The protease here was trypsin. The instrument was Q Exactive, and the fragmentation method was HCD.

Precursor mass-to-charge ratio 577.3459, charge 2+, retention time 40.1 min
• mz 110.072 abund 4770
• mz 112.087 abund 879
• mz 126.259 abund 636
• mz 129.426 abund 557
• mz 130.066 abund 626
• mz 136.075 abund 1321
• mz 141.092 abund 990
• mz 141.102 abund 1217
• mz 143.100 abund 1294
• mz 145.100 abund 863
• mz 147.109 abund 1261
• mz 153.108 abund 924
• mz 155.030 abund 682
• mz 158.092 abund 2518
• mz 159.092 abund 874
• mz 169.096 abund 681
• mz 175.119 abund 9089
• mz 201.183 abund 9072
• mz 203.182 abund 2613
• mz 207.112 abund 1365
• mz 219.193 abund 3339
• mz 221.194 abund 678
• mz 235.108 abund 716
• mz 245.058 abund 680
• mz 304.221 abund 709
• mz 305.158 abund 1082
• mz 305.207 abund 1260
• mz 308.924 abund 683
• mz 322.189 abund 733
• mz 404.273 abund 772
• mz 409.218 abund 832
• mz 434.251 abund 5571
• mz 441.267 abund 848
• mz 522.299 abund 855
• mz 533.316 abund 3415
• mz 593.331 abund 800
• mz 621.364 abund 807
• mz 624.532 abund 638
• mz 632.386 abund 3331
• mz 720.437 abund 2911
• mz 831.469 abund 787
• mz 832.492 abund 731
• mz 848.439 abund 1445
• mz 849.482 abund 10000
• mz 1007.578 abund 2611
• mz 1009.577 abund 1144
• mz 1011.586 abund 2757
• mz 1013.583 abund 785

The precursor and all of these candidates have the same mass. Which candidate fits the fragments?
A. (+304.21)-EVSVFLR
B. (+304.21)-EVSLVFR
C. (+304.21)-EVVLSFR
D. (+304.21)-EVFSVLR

C

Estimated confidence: high
Ion assignments: 112.09: immonium R-NH3, 158.09: y1-NH3, 175.12: y1, 305.16: y2-NH3, 305.21: cleaved tag, 322.19: y2, 409.22: y3, 434.25: b1, 522.30: y4, 533.32: b2, 621.36: y5, 632.39: b3, 720.44: y6, 832.49: b5